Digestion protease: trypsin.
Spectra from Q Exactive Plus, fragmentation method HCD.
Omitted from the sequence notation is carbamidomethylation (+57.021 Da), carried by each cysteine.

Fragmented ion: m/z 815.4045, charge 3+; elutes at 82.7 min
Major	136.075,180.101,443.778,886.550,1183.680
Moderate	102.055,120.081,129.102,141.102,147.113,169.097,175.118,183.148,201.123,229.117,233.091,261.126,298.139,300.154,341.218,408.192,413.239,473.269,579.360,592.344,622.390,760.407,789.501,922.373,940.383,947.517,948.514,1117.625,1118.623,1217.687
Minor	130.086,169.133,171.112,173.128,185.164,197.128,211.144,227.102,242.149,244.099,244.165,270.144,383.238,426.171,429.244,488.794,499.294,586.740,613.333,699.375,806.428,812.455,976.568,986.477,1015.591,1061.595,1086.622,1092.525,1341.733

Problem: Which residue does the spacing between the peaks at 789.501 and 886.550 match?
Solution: Observed difference: 97.049. Matching residue: proline (P). Residue mass: 97.053.

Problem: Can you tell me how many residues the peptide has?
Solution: Residues: 23.

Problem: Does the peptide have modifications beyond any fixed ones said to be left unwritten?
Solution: Yes, oxidation on M2.

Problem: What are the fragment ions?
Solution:
| m/z | ion |
|---|---|
| 147.113 | y1 |
| 383.238 | y3 |
| 579.360 | y5 |
| 789.501 | y7 |
| 886.550 | y8 |
| 443.778 | y8++ |
| 1015.591 | y9 |
| 1086.622 | y10 |
| 1183.680 | y11 |
| 592.344 | y11++ |
| 261.126 | b2 |
| 408.192 | b3 |
| 940.383 | b9 |
| 129.102 | y1-H2O |
| 130.086 | y1-NH3 |
| 499.294 | y9-H2O++ |
| 197.128 | b2-CH4SO |
| 922.373 | b9-H2O |
| 141.102 | internal AP-CO |
| 169.097 | internal AP |
| 183.148 | internal PI-CO |
| 211.144 | internal PI |
| 227.102 | internal EP |
| 298.139 | internal PAE |
| 102.055 | imm E |
| 120.081 | imm F |
| 136.075 | imm Y |

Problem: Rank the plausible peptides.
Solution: LM(+15.99)FMDGTGAYSAPAEPPIPVHVK 0.99